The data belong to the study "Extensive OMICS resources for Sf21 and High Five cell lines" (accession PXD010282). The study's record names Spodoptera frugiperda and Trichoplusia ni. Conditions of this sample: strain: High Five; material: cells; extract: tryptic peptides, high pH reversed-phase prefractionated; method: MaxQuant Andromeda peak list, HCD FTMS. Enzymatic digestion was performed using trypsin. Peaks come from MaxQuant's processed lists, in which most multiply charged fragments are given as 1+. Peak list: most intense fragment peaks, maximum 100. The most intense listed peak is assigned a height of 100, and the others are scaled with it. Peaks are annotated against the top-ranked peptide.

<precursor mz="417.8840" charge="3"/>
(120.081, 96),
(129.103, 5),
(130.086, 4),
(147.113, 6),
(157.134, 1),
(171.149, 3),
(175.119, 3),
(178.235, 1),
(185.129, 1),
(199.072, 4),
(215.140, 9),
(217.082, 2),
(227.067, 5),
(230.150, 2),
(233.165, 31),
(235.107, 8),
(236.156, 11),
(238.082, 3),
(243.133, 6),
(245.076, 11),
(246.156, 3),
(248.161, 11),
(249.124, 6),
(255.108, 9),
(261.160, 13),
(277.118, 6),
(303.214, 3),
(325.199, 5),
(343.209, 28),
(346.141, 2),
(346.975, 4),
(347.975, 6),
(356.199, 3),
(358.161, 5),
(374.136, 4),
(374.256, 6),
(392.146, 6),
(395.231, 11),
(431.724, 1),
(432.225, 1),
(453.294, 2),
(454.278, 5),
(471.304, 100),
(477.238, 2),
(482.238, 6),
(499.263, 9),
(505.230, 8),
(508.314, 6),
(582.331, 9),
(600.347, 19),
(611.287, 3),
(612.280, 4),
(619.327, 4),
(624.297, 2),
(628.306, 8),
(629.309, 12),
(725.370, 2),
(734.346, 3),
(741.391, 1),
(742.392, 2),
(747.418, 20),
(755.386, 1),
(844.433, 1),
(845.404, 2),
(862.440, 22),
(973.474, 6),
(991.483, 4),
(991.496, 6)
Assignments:
- 147.113: y_1 +K
- 303.214: y_2 +R
- 471.304: y_4 +PA
- 236.156: y_4^2
- 600.347: y_5 +E
- 747.418: y_6 +F
- 862.440: y_7 +D
- 431.724: y_7^2
- 991.483: y_8 +E
- 261.160: b_2 +FL
- 505.230: b_4 +ED
- 129.103: y_1-18
- 130.086: y_1-17
- 453.294: y_4-18
- 454.278: y_4-17
- 582.331: y_5-18
- 844.433: y_7-18
- 973.474: y_8-18
- 233.165: a_2
- 477.238: a_4
- 215.140: internal LE-28
- 217.082: internal ED-28
- 227.067: internal ED-18
- 243.133: internal LE
- 245.076: internal ED
- 249.124: internal FE-28
- 277.118: internal FE
- 325.199: internal PAR
- 358.161: internal LED
- 374.136: internal EDF-18
- 392.146: internal EDF
- 120.081: Imm-F
- 432.225: y_7^2 iso1
Candidate peptides:
1. FLEDFEPARK, probability 0.99
Modified residues: none
Calculated monoisotopic mass: 1250.6295 Da
Precursor mass error: +0.5 ppm
Explained intensity: 71%
Bonds covered: 7 of 9
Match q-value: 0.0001
Order taken from the database: F1-L2, P7-A8